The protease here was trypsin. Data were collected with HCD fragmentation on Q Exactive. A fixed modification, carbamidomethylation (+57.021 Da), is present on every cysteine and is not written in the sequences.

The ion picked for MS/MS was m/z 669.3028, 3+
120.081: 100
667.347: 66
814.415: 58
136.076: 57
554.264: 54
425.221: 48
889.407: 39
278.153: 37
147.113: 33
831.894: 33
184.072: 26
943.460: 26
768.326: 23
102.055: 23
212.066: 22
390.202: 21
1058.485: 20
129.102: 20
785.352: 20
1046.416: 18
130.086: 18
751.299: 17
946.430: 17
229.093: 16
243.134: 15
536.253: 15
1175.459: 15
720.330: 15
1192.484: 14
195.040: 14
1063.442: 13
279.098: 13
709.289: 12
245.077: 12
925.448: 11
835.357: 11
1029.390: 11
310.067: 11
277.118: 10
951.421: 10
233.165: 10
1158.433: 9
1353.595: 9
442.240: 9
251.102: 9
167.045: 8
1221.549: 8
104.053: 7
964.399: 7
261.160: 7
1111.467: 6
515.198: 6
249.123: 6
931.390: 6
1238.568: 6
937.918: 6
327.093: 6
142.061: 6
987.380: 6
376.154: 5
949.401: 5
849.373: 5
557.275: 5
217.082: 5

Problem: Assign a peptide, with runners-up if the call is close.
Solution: NNDGRIDYDEFLEFMK
Confidence: 0.99
Also possible: n/a

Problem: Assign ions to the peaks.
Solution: 147.113: y_1+ +K, 278.153: y_2+ +M, 425.221: y_3+ +F, 554.264: y_4+ +E, 667.347: y_5+ +L, 814.415: y_6+ +F, 943.460: y_7+ +E, 1058.485: y_8+ +D, 1221.549: y_9+ +Y, 831.894: y_13++, 889.407: y_14++ +D, 946.430: y_15++ +N, 229.093: b_2+ +NN, 785.352: b_7+, 1063.442: b_9+ +YD, 1192.484: b_10+ +E, 129.102: y_1-H2O+, 130.086: y_1-NH3+, 536.253: y_4-H2O+, 925.448: y_7-H2O+, 937.918: y_15-NH3++, 212.066: b_2-NH3+, 327.093: b_3-NH3+, 768.326: b_7-NH3+, 931.390: b_8-NH3+, 1046.416: b_9-NH3+, 1175.459: b_10-NH3+, 217.082: int(DE-CO), 233.165: int(FL-CO), 243.134: int(LE), 245.077: int(DE), 249.123: int(EF-CO), 251.102: int(DY-CO), 261.160: int(FL), 277.118: int(EF), 279.098: int(DY), 390.202: int(EFL), 442.240: int(DGRI), 102.055: imm(E), 104.053: imm(M), 120.081: imm(F), 136.076: imm(Y)